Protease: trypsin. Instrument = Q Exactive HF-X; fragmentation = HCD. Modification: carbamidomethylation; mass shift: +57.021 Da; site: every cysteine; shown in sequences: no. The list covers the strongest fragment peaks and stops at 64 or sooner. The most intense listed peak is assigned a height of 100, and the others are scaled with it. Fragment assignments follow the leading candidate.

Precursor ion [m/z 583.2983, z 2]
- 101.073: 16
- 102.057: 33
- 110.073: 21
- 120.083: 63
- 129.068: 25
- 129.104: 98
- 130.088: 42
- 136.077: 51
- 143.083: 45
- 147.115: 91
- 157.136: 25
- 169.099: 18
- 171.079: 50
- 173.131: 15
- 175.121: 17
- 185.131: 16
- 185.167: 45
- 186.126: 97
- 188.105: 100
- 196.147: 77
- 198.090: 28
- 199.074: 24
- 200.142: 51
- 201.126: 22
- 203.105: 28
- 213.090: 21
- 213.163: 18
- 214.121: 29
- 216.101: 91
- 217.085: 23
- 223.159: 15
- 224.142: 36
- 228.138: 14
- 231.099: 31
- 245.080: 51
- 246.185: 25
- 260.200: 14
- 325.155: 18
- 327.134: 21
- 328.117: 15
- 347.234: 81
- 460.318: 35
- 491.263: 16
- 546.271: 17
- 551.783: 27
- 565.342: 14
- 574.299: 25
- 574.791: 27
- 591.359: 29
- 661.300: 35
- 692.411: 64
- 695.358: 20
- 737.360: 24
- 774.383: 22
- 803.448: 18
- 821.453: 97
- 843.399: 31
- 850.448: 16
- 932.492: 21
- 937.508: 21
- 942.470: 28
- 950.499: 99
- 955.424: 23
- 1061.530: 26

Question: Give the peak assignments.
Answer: 147.115 is y1+ +K | 246.185 is y2+ +V | 347.234 is y3+ +T | 460.318 is y4+ +I | 591.359 is y5+ +M | 692.411 is y6+ +T | 821.453 is y7+ +E | 950.499 is y8+ +E | 216.101 is b2+ +NT | 129.104 is y1-H2O+ | 130.088 is y1-NH3+ | 803.448 is y7-H2O+ | 932.492 is y8-H2O+ | 198.090 is b2-H2O+ | 199.074 is b2-NH3+ | 327.134 is b3-H2O+ | 328.117 is b3-NH3+ | 188.105 is a2+ | 574.299 is prec-H2O++ | 574.791 is prec-NH3++ | 102.057 is Imm-E

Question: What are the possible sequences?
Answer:
1. NTEETMITVK: 99%

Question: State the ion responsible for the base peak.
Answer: The ion a2+ accounts for m/z 188.105: the first 2 residues (NT), charge 1+, minus CO.

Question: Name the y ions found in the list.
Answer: y1, y2, y3, y4, y5, y6, y7 and y8.